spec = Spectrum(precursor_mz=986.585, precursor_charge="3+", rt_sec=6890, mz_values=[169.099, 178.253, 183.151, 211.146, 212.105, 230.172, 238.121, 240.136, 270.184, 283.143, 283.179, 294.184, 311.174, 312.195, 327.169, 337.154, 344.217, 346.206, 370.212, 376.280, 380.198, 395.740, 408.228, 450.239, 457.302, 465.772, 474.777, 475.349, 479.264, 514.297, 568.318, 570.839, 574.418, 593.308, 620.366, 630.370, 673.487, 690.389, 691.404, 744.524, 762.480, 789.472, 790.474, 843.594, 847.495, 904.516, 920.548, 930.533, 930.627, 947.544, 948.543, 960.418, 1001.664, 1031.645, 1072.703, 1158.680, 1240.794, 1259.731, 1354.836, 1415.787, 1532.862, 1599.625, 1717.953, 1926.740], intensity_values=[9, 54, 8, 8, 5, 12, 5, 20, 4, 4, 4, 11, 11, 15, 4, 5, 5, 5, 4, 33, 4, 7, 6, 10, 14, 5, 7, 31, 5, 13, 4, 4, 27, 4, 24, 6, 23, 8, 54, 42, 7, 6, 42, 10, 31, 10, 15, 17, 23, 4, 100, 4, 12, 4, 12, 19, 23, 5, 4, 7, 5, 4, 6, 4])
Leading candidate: (tmt)-NLYAVGTPLTSSVANPAAASVAVVVK(tmt) - 0.99
Theoretical neutral mass: 2956.7003 Da | Intensity explained: 78% | Bonds covered: 21 of 25 | From protein: Putative cell wall binding repeat 2-containing protein (Dhaf_4483, B8FWI6) | Organism: Desulfitobacterium hafniense | Specificity: one end was not made by the enzyme
Labelled peaks: b7 948.543, b4 691.404, b5 790.474, y5 744.524, y1 376.280, b6 847.495, y2 475.349, y3 574.418, b3 620.366, y4 673.487, y7 930.627, y11 1240.794, internal-PAA 240.136, b9 1158.680, b7-H2O 930.533, internal-TPL 312.195, a7 920.548, b2 457.302, intact tag 230.172, y8 1001.664, y9 1072.703, internal-TPL-H2O 294.184, internal-PAAA 311.174, y6 843.594, internal-PA 169.099, internal-PL 211.146, internal-PL-CO 183.151, b12-H2O 1415.787, a5 762.480, b15 1717.953, b13 1532.862, internal-NP 212.105, b1 344.217, b10 1259.731, internal-VAV 270.184, internal-ANP 283.143, y12 1354.836

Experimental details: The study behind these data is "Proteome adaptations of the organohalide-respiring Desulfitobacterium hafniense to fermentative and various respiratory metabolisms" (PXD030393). Material from Desulfitobacterium hafniense DCB-2 was analysed. Experimental condition: strain: DCB-2; material: cells; extract: OFF-Gel peptide fraction; fraction: 12. Proteolysis was carried out with trypsin. Fragmentation was carried out by HCD, with Orbitrap Fusion Lumos as the instrument.